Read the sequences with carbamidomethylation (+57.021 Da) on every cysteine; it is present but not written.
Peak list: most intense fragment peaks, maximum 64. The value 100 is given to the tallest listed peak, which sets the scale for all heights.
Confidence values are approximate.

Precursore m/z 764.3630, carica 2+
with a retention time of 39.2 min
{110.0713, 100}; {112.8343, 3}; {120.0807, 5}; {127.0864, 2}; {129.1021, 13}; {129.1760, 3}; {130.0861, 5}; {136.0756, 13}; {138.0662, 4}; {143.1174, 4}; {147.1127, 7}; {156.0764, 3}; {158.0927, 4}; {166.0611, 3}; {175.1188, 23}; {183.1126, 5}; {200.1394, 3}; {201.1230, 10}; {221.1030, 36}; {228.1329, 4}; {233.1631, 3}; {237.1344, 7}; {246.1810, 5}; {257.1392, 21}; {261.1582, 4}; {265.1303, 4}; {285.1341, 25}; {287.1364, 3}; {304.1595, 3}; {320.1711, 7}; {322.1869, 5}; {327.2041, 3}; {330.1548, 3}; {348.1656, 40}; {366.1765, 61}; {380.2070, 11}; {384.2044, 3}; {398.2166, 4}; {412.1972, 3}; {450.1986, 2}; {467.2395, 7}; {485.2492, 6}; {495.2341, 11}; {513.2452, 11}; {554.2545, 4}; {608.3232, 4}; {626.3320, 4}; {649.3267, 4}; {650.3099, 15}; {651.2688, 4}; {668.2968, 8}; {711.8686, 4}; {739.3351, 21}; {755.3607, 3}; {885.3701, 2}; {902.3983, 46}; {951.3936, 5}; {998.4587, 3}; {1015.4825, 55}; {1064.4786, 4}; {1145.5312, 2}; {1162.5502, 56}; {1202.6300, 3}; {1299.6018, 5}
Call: EVHFLYANSYER
Match probability: 99%
PTMs: none
Molecular formula: C70H98N18O21
Mass error: -2.6 ppm
Cleavages seen: 9 of 11
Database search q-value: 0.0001
Protein's organism: Escherichia coli
Labelled peaks: 110.0713 Imm-H; 120.0807 Imm-F; 136.0756 Imm-Y; 158.0927 y1-NH3; 175.1188 y1; 201.1230 a2; 233.1631 internal FL-CO; 237.1344 internal VH; 257.1392 internal HF-CO; 261.1582 internal FL; 285.1341 internal HF; 287.1364 y2-NH3; 304.1595 y2; 348.1656 b3-H2O; 366.1765 b3; 384.2044 internal VHF; 398.2166 internal HFL; 450.1986 y3-NH3; 485.2492 a4; 495.2341 b4-H2O; 513.2452 b4; 554.2545 y4; 608.3232 b5-H2O; 626.3320 b5; 650.3099 y10^2; 651.2688 y5-NH3; 668.2968 y5; 739.3351 y6; 755.3607 precursor-H2O^2; 885.3701 y7-NH3; 902.3983 y7; 998.4587 y8-NH3; 1015.4825 y8; 1145.5312 y9-NH3; 1162.5502 y9; 1299.6018 y10

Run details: The specimen is from Escherichia coli. Digestion was done with trypsin. Instrument: Q Exactive, HCD.